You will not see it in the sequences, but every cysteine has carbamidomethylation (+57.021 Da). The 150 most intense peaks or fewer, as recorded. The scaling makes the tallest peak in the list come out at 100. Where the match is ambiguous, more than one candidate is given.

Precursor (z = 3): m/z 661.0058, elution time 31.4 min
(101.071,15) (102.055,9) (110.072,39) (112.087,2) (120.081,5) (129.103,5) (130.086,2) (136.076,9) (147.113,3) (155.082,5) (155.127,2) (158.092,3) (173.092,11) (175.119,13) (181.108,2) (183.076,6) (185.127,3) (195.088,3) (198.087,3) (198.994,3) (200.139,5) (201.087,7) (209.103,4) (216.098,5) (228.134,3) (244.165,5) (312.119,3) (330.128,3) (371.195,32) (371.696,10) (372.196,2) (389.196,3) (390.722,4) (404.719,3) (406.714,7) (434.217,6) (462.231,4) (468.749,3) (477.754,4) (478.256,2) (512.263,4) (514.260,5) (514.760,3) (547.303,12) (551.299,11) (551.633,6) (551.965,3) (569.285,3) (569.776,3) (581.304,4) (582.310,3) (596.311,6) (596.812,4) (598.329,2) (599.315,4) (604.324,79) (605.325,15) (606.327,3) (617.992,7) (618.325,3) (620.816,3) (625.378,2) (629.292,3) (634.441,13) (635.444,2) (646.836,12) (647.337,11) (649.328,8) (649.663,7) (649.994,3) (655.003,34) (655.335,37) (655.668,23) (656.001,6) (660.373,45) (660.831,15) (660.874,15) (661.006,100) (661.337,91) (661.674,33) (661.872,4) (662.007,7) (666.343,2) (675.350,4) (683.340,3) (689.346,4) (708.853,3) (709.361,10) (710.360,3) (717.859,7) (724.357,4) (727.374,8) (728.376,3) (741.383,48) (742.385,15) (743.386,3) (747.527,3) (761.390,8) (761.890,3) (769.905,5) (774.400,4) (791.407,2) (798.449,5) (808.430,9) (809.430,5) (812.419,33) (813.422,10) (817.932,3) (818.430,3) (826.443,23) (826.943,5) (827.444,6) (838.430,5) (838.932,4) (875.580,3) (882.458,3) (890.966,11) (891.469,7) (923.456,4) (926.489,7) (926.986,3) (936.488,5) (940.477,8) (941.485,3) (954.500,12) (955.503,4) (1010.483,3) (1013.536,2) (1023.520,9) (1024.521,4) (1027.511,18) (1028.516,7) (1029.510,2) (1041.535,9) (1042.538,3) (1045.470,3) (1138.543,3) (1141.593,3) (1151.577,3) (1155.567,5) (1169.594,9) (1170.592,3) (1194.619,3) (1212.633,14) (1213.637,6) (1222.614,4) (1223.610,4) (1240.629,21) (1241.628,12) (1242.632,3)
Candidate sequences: {"EAELRQVQSQAHGLQMR": "99%"}
Mods: none | Precursor error: -0.2 ppm | Explained intensity: 84% | Backbone bonds with an ion: 16 of 16 | From protein: Structural maintenance of chromosomes protein 1A (SMC1A, Q14683) | Neutral mass: 1979.996 Da | Order taken from the database: none
Peak annotations:
  101.071 imm Q
  102.055 a1
  110.072 imm H
  112.087 imm R-NH3
  158.092 y1-NH3
  173.092 a2
  175.119 y1
  181.108 internal AH-CO
  183.076 b2-H2O
  195.088 internal HG
  198.087 internal QS-H2O
  200.139 internal QV-CO
  201.087 b2
  209.103 internal AH
  216.098 internal QS
  228.134 internal QV
  312.119 b3-H2O
  330.128 b3
  371.195 y6++
  371.696 y6++ M+1
  372.196 y6++ M+2
  404.719 b7-H2O++
  406.714 y7++
  434.217 y3
  462.231 y8-NH3++
  468.749 b8-H2O++
  477.754 b8++
  478.256 b8++ M+1
  512.263 b9-H2O++
  514.260 y9++
  514.760 y9++ M+1
  547.303 y4
  551.299 y14+++
  551.633 y14+++ M+1
  551.965 y14+++ M+2
  569.285 y10-H2O++
  569.776 y10-NH3++
  581.304 b5-H2O
  582.310 b5-H2O M+1
  599.315 b5
  604.324 y5
  605.325 y5 M+1
  606.327 y5 M+2
  617.992 y16+++
  618.325 y16+++ M+1
  620.816 b11++
  655.003 precursor-H2O+++
  655.335 precursor-H2O+++ M+1
  655.668 precursor-H2O+++ M+2
  656.001 precursor-H2O+++ M+3
  661.006 precursor+++
  661.337 precursor+++ M+1
  661.674 precursor+++ M+2
  662.007 precursor+++ M+3
  683.340 y12-NH3++
  689.346 b12++
  708.853 b13-H2O++
  709.361 b6-H2O
  710.360 b6-H2O M+1
  717.859 b13++
  724.357 y6-NH3
  727.374 b6
  728.376 b6 M+1
  741.383 y6
  742.385 y6 M+1
  743.386 y6 M+2
  761.390 y13-NH3++
  761.890 y13-NH3++ M+1
  769.905 y13++
  774.400 b14++
  798.449 a7
  808.430 b7-H2O
  809.430 b7-H2O M+1
  812.419 y7
  813.422 y7 M+1
  817.932 y14-NH3++
  818.430 y14-NH3++ M+1
  826.443 b7
  827.444 b7 M+1
  838.430 b15++
  838.932 b15++ M+1
  882.458 y15-NH3++
  890.966 y15++
  891.469 y15++ M+1
  923.456 y8-NH3
  926.489 y16++
  926.986 y16++ M+1
  936.488 b8-H2O
  940.477 y8
  941.485 y8 M+1
  954.500 b8
  955.503 b8 M+1
  1010.483 y9-NH3
  1013.536 a9
  1023.520 b9-H2O
  1024.521 b9-H2O M+1
  1027.511 y9
  1028.516 y9 M+1
  1029.510 y9 M+2
  1041.535 b9
  1042.538 b9 M+1
  1138.543 y10-NH3
  1141.593 a10
  1151.577 b10-H2O
  1155.567 y10
  1169.594 b10
  1170.592 b10 M+1
  1212.633 a11
  1213.637 a11 M+1
  1222.614 b11-H2O
  1223.610 b11-NH3
  1240.629 b11
  1241.628 b11 M+1
  1242.632 b11 M+2

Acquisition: The sample was sourced from Homo sapiens. Conditions of this sample: strain: HEK293; material: cells; extract: total proteome; method: SILAC labelling; fraction: 04. The peptides result from digestion with trypsin. Tandem mass spectra were obtained by HCD.